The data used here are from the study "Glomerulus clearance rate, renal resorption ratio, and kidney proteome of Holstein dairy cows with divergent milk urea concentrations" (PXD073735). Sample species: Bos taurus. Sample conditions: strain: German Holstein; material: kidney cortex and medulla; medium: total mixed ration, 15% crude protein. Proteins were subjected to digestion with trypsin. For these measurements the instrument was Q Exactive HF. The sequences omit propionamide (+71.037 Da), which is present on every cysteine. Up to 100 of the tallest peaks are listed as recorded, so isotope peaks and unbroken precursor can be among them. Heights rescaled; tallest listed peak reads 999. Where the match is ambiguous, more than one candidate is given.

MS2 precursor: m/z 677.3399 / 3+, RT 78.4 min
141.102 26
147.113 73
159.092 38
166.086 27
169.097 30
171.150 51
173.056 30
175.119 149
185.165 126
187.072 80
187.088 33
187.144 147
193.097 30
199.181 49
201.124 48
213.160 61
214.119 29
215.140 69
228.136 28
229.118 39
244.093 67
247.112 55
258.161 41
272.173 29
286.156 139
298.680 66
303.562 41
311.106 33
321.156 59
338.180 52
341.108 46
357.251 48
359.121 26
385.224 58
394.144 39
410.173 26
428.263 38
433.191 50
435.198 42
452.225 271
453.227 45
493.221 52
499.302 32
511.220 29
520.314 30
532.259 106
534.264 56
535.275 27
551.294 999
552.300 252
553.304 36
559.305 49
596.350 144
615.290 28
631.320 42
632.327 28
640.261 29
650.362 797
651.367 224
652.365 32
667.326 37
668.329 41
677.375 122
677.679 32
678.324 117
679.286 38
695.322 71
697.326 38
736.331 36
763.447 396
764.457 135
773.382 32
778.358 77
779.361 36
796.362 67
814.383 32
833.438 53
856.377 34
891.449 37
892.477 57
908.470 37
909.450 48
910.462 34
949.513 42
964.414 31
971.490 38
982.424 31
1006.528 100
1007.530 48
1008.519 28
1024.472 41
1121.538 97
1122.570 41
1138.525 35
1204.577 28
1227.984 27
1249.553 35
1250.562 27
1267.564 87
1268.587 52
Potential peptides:
1. VWVM(+15.99)YTLDGGELVVNYR [near certain, 99%]
PTMs: oxidation on M4
Chemical formula: C93H140N22O27S
Precursor error: -0.0 ppm
Explained intensity: 75%
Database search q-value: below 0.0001
Measured neutral mass: 2028.998 Da
Order not fixed by the main ion series: V1-W2
Marked peaks: Imm-W = 159.092; DG internal = 173.056; y1 = 175.119; LV-CO internal = 185.165; GE internal = 187.072; TL-CO internal = 187.144; LD-CO internal = 201.124; LV internal = 213.160; VN internal = 214.119; TL internal = 215.140; LD internal = 229.118; GGE internal = 244.093; VM(+15.99) internal = 247.112; a2 = 258.161; b2 = 286.156; M(+15.99)Y internal = 311.106; y2-NH3 = 321.156; y2 = 338.180; DGGE internal = 359.121; b3 = 385.224; VM(+15.99)Y internal = 410.173; WVM(+15.99) internal = 433.191; y3-NH3 = 435.198; y3 = 452.225; y3 isotope = 453.227; VM(+15.99)YT internal = 511.220; b4 = 532.259; y4-NH3 = 534.264; y4 = 551.294; y4 isotope = 552.300; y4 2nd isotope = 553.304; b5-CH4SO = 631.320; b5-CH4SO isotope = 632.327; y5 = 650.362; y5 isotope = 651.367; y5 2nd isotope = 652.365; a5 = 667.326; b5 = 695.322; y6 = 763.447; y6 isotope = 764.457; b6-H2O = 778.358; b6-H2O isotope = 779.361; b6 = 796.362; y14-H2O²⁺ = 814.383; b7-H2O = 891.449; y7 = 892.477; b7 = 909.450; y8 = 949.513; y9 = 1006.528; y9 isotope = 1007.530; b8 = 1024.472; y10 = 1121.538; b10 = 1138.525; b11-H2O = 1249.553; b11-H2O isotope = 1250.562; b11 = 1267.564